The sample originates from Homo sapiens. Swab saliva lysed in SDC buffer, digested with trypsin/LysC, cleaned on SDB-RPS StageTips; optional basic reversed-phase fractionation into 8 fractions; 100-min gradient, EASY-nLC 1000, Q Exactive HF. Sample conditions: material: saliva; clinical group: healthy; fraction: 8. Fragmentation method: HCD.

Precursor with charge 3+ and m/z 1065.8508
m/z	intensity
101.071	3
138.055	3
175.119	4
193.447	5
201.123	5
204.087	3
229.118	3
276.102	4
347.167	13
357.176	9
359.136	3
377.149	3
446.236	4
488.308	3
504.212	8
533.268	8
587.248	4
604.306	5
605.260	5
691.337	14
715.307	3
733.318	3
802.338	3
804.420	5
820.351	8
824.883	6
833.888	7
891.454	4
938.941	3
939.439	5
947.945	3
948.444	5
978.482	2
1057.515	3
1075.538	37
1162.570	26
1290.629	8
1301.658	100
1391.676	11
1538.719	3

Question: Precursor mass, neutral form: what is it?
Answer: It comes to 3194.531 Da, via (m/z − 1.00728) × 3.

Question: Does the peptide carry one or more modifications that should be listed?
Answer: Modified: yes (carbamidomethylation on C5, carbamidomethylation on C11 and oxidation on M15).

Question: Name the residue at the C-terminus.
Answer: Arginine, R.

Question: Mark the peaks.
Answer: {"175.12": "y1 +R", "347.17": "y3 +GD", "446.24": "y4 +V", "533.27": "y5 +S", "604.31": "y6 +A", "691.34": "y7 +S", "804.42": "y8 +L", "891.45": "y9 +S", "978.48": "y10 +S", "1075.54": "y11 +P", "1162.57": "y12 +S", "1290.63": "y13 +Q", "1391.68": "y14 +T", "1538.72": "y15 +M[+15.9949]", "833.89": "y16++ +Q", "947.95": "y18++ +DI", "824.88": "y16-H2O++", "938.94": "y18-H2O++", "939.44": "y18-NH3++", "201.12": "int SL", "229.12": "int DI", "276.10": "int QM[+15.9949]", "357.18": "int DIQ", "359.14": "int QM[+15.9949]T-H2O", "377.15": "int QM[+15.9949]T", "504.21": "int DIQM[+15.9949]", "101.07": "imm(Q)", "948.44": "y18++ isotope"}

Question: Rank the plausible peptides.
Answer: LLLLC[+57.0215]FPGARC[+57.0215]DIQM[+15.9949]TQSPSSLSASVGDR (confidence 0.90)